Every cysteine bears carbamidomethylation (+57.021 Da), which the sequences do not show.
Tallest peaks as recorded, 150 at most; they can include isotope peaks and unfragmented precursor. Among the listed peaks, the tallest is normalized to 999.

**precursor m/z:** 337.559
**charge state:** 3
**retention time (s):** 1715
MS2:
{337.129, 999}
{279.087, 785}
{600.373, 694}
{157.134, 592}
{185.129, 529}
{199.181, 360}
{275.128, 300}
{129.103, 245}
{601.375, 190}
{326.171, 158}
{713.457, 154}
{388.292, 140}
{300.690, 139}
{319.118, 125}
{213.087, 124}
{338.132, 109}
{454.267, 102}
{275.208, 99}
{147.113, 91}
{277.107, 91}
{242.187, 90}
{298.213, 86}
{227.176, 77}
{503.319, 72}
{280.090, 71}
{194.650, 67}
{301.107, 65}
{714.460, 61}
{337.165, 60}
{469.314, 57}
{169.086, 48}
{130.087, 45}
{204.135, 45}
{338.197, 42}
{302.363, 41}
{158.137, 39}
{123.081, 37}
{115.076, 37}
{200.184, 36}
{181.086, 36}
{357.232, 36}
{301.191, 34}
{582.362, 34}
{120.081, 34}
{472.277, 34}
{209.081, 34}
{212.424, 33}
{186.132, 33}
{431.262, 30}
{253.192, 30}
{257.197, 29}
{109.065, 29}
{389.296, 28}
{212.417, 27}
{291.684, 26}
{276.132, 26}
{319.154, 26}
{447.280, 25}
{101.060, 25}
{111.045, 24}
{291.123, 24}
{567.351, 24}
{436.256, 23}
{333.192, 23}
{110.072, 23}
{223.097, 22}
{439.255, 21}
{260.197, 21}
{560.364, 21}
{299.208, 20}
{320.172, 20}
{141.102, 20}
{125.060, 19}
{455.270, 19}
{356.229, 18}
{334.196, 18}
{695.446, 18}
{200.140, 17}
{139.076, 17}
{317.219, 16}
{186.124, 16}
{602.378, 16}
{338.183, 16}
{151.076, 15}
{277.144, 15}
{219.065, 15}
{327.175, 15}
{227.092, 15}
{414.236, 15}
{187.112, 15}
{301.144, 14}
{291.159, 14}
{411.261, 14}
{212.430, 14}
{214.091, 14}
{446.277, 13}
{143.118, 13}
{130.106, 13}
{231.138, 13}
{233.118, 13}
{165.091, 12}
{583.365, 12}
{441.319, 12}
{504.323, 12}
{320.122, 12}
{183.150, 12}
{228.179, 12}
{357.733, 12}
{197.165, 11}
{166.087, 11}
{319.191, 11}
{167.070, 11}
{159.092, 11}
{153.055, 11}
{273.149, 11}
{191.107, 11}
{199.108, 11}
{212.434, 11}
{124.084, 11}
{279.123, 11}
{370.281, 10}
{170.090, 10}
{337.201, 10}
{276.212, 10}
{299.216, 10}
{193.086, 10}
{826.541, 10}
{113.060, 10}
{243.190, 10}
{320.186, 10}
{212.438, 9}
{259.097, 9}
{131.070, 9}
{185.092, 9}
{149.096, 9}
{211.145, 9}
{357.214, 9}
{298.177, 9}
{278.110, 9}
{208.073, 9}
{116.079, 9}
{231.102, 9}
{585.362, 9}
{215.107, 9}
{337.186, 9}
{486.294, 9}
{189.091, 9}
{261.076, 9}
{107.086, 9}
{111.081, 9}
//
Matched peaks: 147.113 = y(1); 275.208 = y(2); 388.292 = y(3); 194.650 = y(3)²⁺; 503.319 = y(4); 600.373 = y(5); 300.690 = y(5)²⁺; 713.457 = y(6); 357.232 = y(6)²⁺; 826.541 = y(7); 185.129 = b(2); 298.213 = b(3); 129.103 = y(1)-H2O; 130.087 = y(1)-NH3; 257.197 = y(2)-H2O; 370.281 = y(3)-H2O; 486.294 = y(4)-NH3; 582.362 = y(5)-H2O; 291.684 = y(5)-H2O²⁺; 695.446 = y(6)-H2O; 157.134 = a(2); 183.150 = LP-CO internal; 185.092 = PD-CO internal; 199.181 = LL-CO internal; 211.145 = LP internal; 213.087 = PD internal; 227.176 = LL internal; 242.187 = LK internal; 326.171 = LPD internal; 357.214 = DLK internal; 439.255 = LLPD internal; 454.267 = PDLK internal; 130.106 = y(1)-H2O isotope; 158.137 = a(2) isotope; 186.132 = b(2) isotope; 200.184 = LL-CO internal isotope; 214.091 = PD internal isotope; 228.179 = LL internal isotope; 243.190 = LK internal isotope; 276.212 = y(2) isotope; 299.216 = b(3) isotope; 301.191 = y(5)²⁺ isotope; 327.175 = LPD internal isotope; 357.733 = y(6)²⁺ isotope; 389.296 = y(3) isotope; 455.270 = PDLK internal isotope; 504.323 = y(4) isotope; 583.365 = y(5)-H2O isotope; 601.375 = y(5) isotope; 602.378 = y(5) 2nd isotope; 714.460 = y(6) isotope
Rank 1: IALLPDLKK
P(correct): 0.99
PTMs: none | Chemical formula: C48H87N11O12 | Monoisotopic mass: 1009.6536 Da | Explained intensity: 52% | Cleavages seen: 7 of 8 | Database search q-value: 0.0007 | Measured neutral mass: 1009.655 Da | Peptide ends: one end was not made by the enzyme | Order taken from the database: I1-A2

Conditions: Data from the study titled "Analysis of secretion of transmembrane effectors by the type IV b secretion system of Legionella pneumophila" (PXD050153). The biological material was derived from Legionella pneumophila. The protease here was trypsin. The fragmentation method was HCD, and the measurements were made on Q Exactive.